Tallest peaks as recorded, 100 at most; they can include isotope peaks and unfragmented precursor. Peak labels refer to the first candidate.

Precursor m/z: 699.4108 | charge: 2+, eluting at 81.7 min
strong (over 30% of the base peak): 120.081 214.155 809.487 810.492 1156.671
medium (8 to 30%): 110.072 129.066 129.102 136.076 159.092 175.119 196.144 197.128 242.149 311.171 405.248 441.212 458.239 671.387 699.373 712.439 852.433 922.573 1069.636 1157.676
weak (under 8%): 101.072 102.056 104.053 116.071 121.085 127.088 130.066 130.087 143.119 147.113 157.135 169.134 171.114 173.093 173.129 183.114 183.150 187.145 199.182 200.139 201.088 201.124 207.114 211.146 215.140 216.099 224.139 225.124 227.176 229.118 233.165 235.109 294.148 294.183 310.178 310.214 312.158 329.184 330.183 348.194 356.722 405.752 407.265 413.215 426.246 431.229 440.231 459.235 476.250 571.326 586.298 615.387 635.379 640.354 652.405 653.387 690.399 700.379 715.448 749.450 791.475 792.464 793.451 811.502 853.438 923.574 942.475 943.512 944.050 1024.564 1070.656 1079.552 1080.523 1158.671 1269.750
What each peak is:
m/z 101.072: a1
m/z 120.081: Imm-F
m/z 121.085: Imm-F isotope
m/z 169.134: internal PV-CO
m/z 173.129: internal IS-CO
m/z 175.119: y1
m/z 183.114: internal IS-H2O
m/z 183.150: internal LP-CO
m/z 197.128: internal PV
m/z 199.182: internal IL-CO
m/z 201.124: internal IS
m/z 207.114: internal SF-CO
m/z 211.146: internal LP
m/z 214.155: a2
m/z 224.139: b2-H2O
m/z 225.124: b2-NH3
m/z 227.176: internal IL
m/z 229.118: internal LD
m/z 235.109: internal SF
m/z 242.149: b2
m/z 294.183: internal PPV
m/z 310.214: internal PVI
m/z 311.171: b3-H2O
m/z 312.158: b3-NH3
m/z 329.184: b3
m/z 330.183: internal ISF-H2O
m/z 348.194: internal ISF
m/z 356.722: y6++
m/z 405.248: y7++
m/z 405.752: y7++ isotope
m/z 407.265: internal LPPV
m/z 458.239: b4-H2O
m/z 476.250: b4
m/z 571.326: b5-H2O
m/z 615.387: y5
m/z 635.379: y11++
m/z 690.399: precursor-H2O++
m/z 712.439: y6
m/z 791.475: y7-H2O
m/z 792.464: y7-NH3
m/z 809.487: y7
m/z 810.492: y7 isotope
m/z 811.502: y7 2nd isotope
m/z 922.573: y8
m/z 923.574: y8 isotope
m/z 1069.636: y9
m/z 1156.671: y10
m/z 1157.676: y10 isotope
m/z 1158.671: y10 2nd isotope
m/z 1269.750: y11
Sequences that fit:
- QISFLPPVILDR | 99%
Precursor mass error: -0.6 ppm
Intensity explained: 69%
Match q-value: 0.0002
From protein: Neutral ceramidase (DPMN_035704, A0A9D4RM88)
Order not shown by the fragments: V8-D11

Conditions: This one is from Dreissena polymorpha. Proteins were subjected to digestion with trypsin. The spectra were recorded on Q Exactive.